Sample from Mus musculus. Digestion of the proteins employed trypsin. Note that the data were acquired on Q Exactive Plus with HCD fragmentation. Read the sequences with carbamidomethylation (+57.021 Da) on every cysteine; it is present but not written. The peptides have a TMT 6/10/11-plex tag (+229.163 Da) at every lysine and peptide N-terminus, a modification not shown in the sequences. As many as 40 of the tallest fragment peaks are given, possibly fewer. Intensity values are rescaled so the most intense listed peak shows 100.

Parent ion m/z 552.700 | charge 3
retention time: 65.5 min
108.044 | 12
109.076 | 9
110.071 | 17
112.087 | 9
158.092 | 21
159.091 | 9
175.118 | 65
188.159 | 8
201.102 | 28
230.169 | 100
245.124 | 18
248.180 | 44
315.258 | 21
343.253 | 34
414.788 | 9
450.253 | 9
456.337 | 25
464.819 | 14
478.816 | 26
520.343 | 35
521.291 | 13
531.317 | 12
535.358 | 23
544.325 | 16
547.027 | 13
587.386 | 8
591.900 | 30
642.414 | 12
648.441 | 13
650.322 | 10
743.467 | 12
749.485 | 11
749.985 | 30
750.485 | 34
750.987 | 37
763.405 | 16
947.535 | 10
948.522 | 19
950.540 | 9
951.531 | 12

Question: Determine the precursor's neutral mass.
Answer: 1655.078 Da, obtained as 3 × (m/z − 1.00728).

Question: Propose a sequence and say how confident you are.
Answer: IKQQLLLVSR [99%]

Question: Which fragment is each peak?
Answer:
175.118	y1 +R
587.386	y5
343.253	b1 +I
414.788	b3^2 +KQ
478.816	b4^2 +Q
535.358	b5^2 +L
591.900	b6^2 +L
648.441	b7^2 +L
158.092	y1-NH3
245.124	y2-NH3
315.258	a1
547.027	precursor-NH3^3
112.087	imm. R-NH3
230.169	intact tag

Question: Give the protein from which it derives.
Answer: Conserved oligomeric Golgi complex subunit 7 (Cog7, Q3UM29), residues 590 to 599.

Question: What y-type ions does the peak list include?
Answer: y1 and y5.